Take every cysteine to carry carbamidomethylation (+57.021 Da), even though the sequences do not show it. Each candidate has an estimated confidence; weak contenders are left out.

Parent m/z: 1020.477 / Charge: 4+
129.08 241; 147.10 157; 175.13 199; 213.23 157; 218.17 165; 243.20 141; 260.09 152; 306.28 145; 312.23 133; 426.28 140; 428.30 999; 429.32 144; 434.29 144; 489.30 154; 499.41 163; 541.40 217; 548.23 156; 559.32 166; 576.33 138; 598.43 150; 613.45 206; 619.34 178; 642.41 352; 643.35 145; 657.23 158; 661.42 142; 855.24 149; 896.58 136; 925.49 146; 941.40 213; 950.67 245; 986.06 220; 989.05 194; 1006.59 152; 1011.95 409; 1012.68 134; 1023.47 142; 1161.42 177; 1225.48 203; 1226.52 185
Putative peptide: KLWLTPSQQTDGINPDVNATPGGYNSVSDEQM(ox)ANQMR (confidence 90%)
Modifications: oxidation on M32
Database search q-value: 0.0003
Source protein: Putative virion structural protein 24 (SPN3US_0255, G5DEZ8)
Taxon: Salmonella phage
Neutral mass: 4077.879 Da
Order taken from the database: K1-W3, P6-T20, P21-V27, S28-D29, E30-M32
Labelled peaks:
  175.13 y1
  306.28 y2
  428.30 b3
  429.32 b3 isotope
  434.29 y3
  541.40 b4
  548.23 y4
  613.45 y10^2+
  619.34 y5
  642.41 b5
  643.35 b5 isotope
  950.67 y17^2+
  1023.47 y8
  1225.48 y10
  1226.52 y10 isotope

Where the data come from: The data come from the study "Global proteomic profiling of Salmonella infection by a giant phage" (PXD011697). The sample originates from Salmonella phage SPN3US. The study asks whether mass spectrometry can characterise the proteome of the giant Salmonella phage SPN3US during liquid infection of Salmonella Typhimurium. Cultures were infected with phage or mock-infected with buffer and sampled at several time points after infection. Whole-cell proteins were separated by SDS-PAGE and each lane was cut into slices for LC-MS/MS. Recorded for this sample: material: cells; medium: M9CA medium with glucose. The protease used was trypsin. These spectra were measured on Orbitrap Fusion Lumos. MS2 resolution: low (0.5 m/z tolerance).